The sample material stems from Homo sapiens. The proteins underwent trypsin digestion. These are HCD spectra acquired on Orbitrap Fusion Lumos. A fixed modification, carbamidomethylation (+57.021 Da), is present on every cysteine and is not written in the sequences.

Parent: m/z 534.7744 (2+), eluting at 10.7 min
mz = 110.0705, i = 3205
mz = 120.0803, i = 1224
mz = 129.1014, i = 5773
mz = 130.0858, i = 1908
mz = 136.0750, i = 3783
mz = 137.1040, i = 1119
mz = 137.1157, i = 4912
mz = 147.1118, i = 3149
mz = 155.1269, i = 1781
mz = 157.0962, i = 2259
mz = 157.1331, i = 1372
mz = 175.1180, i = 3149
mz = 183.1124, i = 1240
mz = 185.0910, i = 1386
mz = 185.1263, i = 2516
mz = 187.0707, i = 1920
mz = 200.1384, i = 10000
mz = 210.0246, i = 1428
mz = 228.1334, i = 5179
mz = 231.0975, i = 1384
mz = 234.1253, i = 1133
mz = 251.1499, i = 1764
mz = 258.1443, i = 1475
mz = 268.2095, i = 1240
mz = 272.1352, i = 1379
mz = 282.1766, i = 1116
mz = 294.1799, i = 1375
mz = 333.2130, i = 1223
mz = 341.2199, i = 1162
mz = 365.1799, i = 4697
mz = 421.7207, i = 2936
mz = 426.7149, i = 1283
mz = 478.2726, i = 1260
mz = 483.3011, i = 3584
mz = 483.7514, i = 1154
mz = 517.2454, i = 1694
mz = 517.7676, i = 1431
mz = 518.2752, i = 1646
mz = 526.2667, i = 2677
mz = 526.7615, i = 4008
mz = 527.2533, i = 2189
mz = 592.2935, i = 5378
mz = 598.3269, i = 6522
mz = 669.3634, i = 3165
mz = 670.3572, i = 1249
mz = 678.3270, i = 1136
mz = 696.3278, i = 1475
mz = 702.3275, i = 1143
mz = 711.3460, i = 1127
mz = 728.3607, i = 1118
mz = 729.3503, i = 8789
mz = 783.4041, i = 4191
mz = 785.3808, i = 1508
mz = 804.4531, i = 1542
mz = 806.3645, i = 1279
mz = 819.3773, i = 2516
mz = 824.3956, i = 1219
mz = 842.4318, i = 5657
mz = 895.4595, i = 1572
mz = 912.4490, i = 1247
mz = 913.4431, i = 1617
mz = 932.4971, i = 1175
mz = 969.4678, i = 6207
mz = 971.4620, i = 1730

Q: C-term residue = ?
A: Lysine [K].

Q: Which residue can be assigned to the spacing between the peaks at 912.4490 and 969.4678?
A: The peaks are 57.0188 apart, matching glycine (G) with residue mass 57.0215.

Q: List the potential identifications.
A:
1. VGENADSQIK[+8.0142], secure

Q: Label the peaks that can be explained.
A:
- y5, 598.3269
- y9, 969.4678
- a2, 129.1014
- y1-H2O, 137.1157
- y7, 783.4041
- y4, 483.3011
- y6, 669.3634
- parent-NH3++, 526.2667
- b2, 157.0962
- y1, 155.1269
- a3, 258.1443
- y8, 912.4490
- y2, 268.2095